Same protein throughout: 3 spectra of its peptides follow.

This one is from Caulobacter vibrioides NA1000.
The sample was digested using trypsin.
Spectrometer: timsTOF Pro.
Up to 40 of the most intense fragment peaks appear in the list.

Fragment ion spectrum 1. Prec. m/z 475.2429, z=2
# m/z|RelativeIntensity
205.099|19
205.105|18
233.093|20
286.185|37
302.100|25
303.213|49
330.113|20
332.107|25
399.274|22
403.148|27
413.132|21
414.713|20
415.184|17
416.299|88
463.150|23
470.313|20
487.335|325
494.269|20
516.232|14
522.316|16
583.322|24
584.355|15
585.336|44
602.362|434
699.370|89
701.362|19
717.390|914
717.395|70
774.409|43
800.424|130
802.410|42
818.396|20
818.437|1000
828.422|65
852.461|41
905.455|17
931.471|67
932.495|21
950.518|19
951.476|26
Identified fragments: y2+ +KR 303.213; y3+ +I 416.299; y4+ +A 487.335; y5+ +D 602.362; y6+ +D 717.390; y7+ +T 818.437; b2+ +MT 233.093; b4+ +DD 463.150; y2-NH3+ 286.185; y3-NH3+ 399.274; y4-NH3+ 470.313; y5-H2O+ 584.355; y5-NH3+ 585.336; y7-H2O+ 800.424; b3-H2O+ 330.113; a2+ 205.099; internal DDA 302.100; internal TDD 332.107; internal TDDA 403.148; internal DDAI 415.184
Interpretation: MTDDAIKR (prob. 99%)

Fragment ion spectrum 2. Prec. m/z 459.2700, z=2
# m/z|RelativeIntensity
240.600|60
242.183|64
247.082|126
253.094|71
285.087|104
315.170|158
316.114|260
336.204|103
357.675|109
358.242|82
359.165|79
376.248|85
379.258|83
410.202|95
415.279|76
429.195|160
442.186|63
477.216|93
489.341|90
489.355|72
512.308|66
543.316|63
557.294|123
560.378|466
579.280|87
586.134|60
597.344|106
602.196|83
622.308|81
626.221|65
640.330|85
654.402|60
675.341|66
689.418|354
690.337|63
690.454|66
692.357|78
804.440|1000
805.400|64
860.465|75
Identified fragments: y3+ +KTK 376.248; y4+ +L 489.341; y5+ +A 560.378; y6+ +E 689.418; y7+ +D 804.440; b4+ 429.195; y3-H2O+ 358.242; y6-H2O++ 336.204; internal DEA 316.114
Interpretation: IDEALKTK (prob. 99%)

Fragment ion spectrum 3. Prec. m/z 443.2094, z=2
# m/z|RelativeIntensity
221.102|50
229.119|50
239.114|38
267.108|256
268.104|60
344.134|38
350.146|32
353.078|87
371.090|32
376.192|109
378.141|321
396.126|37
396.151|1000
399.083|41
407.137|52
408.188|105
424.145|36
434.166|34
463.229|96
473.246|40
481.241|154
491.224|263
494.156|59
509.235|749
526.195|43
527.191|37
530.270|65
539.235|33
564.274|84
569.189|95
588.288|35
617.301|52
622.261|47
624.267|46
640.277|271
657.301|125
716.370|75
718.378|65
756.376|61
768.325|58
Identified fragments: y6+ 756.376; b2+ +EH 267.108; b3+ +E 396.151; b4+ +I 509.235; b5+ +M 640.277; b6+ +Q 768.325; y2-NH3+ 229.119; y4-NH3+ 473.246; b3-H2O+ 378.141; b4-H2O+ 491.224; b5-H2O+ 622.261; a2+ 239.114; a4+ 481.241
Interpretation: EHEIMQV (prob. 99%)

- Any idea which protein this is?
  Ribosome-recycling factor (frr, B8GWS0).

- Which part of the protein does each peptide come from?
  MTDDAIKR (166-173), IDEALKTK (174-181), EHEIMQV (182-188).

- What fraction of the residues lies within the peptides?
  23 of its 188 residues (12%).